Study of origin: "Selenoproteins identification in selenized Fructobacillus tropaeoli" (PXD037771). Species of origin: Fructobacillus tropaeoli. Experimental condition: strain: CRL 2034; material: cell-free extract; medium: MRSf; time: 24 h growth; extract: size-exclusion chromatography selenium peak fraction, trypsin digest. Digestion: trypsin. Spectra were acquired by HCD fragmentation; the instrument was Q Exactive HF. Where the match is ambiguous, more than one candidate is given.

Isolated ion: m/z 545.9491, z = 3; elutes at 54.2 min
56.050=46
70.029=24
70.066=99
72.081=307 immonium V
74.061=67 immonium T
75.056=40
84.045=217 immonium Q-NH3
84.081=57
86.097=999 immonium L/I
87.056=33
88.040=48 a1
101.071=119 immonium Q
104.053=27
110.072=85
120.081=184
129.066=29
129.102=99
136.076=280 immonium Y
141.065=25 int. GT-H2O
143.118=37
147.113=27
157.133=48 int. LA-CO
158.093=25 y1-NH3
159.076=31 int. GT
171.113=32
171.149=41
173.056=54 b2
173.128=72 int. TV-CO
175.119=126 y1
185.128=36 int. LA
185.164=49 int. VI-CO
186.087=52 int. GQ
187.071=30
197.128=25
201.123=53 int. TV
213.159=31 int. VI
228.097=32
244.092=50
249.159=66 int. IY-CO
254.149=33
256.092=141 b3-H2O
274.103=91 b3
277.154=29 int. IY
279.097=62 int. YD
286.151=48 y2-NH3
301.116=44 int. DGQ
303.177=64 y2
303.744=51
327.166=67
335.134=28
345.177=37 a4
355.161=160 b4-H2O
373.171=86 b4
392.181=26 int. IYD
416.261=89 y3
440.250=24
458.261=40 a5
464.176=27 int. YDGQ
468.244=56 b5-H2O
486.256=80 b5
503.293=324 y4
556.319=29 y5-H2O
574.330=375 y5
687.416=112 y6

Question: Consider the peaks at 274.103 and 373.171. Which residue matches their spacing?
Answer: Gap: 99.068 | Match: valine (V) | Residue mass: 99.068

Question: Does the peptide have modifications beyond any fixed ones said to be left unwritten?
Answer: Yes. What should be reported: deamidation on N1.

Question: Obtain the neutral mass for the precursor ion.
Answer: 1634.825 Da = 3 × (m/z − 1.00728).

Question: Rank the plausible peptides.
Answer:
1. N[Deamidated]GTVIYDGQLASLQR: 99%

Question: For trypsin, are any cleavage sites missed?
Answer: No site was missed.

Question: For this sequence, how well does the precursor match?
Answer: Error -0.6 ppm vs. calculated m/z 545.9494.

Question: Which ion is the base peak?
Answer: The m/z 86.097 peak is immonium L/I, meaning the immonium ion of leucine or isoleucine.

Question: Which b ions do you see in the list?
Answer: b2, b3, b4 and b5.